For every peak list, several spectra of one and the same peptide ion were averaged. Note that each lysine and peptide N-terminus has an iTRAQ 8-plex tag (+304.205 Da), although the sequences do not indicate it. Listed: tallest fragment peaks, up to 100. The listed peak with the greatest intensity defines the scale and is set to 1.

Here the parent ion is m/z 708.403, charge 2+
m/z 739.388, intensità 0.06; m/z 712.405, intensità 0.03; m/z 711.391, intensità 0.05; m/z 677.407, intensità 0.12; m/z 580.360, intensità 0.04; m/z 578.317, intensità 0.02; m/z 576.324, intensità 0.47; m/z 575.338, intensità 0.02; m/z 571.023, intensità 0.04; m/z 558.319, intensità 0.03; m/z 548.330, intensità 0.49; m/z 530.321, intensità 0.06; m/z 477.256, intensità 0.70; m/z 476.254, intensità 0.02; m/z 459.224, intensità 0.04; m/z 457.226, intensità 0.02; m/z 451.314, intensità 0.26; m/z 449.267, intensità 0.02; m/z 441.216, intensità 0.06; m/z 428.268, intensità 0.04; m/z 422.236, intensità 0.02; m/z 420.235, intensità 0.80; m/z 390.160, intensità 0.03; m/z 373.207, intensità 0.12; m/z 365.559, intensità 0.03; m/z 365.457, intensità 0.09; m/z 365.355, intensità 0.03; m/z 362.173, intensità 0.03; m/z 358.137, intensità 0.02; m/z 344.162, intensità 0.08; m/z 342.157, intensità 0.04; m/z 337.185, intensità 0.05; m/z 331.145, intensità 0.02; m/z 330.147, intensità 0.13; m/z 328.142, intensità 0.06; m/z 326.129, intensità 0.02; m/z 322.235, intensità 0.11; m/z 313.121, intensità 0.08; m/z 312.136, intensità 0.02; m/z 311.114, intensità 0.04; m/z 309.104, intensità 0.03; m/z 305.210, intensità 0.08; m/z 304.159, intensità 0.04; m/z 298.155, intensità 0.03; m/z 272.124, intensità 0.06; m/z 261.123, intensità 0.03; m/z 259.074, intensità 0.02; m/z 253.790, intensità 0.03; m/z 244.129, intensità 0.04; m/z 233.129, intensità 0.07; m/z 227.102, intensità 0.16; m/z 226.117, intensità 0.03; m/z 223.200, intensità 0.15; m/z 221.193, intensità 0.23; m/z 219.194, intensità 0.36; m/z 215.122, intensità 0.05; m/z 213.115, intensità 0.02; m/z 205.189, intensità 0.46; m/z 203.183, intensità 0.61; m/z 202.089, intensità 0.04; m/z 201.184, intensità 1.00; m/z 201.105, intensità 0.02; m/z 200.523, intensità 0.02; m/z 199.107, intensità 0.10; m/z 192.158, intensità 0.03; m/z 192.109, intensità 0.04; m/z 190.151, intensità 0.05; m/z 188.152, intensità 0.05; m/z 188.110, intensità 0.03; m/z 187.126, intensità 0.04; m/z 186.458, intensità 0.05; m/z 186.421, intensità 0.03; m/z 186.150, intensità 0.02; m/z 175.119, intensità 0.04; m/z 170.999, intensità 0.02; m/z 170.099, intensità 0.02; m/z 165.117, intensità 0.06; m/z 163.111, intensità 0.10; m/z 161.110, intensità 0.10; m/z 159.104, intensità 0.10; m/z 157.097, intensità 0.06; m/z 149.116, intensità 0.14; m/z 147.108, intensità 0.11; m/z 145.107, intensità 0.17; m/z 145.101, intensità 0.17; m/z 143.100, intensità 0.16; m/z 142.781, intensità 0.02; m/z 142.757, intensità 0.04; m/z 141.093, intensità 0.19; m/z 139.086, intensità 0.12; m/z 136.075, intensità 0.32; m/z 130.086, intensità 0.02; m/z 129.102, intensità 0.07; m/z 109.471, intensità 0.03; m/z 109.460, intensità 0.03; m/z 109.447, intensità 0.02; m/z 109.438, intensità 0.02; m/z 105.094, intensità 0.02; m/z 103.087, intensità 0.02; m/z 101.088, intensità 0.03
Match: DGVYPEK
Match probability: 0.99
Mods: only the fixed ones | Bond coverage: 6 of 6 | Residues the ladder does not order: none
Marked peaks: immonium Y = 136.075 | intact tag = 305.210 | internal YPE = 390.160 | b1 = 420.235 | a2 = 449.267 | y1 = 451.314 | b2 = 477.256 | a3 = 548.330 | b3-H2O = 558.319 | b3 = 576.324 | y2 = 580.360 | y3 = 677.407 | a4 = 711.391 | a4 isotope = 712.405 | b4 = 739.388

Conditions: Sample organism: Arabidopsis thaliana. Fragment ions were generated by HCD.